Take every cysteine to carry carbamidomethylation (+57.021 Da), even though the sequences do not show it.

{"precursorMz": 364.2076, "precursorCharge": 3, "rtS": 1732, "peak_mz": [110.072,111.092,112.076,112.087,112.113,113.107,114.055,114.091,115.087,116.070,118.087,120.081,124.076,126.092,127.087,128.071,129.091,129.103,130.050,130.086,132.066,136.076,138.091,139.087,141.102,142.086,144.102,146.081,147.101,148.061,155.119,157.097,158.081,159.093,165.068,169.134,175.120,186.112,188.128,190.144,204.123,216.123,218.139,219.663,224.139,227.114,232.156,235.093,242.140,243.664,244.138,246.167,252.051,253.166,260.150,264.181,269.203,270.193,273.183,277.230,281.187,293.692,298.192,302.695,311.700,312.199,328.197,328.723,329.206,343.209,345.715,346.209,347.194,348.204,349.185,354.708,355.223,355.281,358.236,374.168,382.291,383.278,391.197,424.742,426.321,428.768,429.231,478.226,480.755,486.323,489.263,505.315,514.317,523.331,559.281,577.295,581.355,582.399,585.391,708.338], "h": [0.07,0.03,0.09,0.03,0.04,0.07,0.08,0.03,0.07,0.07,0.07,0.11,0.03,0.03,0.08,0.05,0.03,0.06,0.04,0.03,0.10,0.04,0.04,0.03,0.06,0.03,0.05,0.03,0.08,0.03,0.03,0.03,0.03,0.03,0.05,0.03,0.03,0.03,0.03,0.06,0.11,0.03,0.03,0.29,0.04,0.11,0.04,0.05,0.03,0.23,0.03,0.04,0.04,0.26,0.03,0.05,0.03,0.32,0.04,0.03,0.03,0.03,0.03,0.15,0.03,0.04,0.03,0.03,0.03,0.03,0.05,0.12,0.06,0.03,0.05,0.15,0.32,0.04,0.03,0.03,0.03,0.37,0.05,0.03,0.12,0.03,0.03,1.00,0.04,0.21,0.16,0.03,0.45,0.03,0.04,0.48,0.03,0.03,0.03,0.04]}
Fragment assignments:
112.09: Imm-R-17
127.09: b2-17^2
130.05: y1-18
148.06: y1
235.09: y2
253.17: b2-17
270.19: b2
298.19: b5-18^2
343.21: internal-VSR
355.28: a3
374.17: y3-17
383.28: b3
391.20: y3
428.77: b7^2
478.23: y4
480.76: y8-17^2
486.32: a4
489.26: y8^2
514.32: b4
559.28: y5-18
577.30: y5
708.34: y6
Proposed sequence: IRIMVSRSE
P(correct): 0.99
Formula: C45H83N15O14S | Bonds covered: 8 of 8 | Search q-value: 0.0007 | Stretches of unproven order: none

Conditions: Organism(s): Homo sapiens. The study asks how the H3K27M histone mutation shapes HLA class I peptide presentation in paediatric diffuse midline glioma. Patient-derived H3K27M-mutant cell lines and isogenic lines with the mutant allele knocked out were profiled by immunopeptidomics, basal and after IFN-gamma stimulation. This subset holds the untreated BT245 parental and knockout samples, each as two acetonitrile fraction pools. Sample conditions: strain: BT245; material: cells; genotype: H3K27M knockout (mutant H3F3A allele disrupted); health: diffuse midline glioma, H3K27-altered; treatment: untreated; medium: tumour stem medium; extract: HLA class I immunoprecipitation (W6/32). Prep note: protease digestion skipped. Acquisition: HCD on Orbitrap Exploris 480.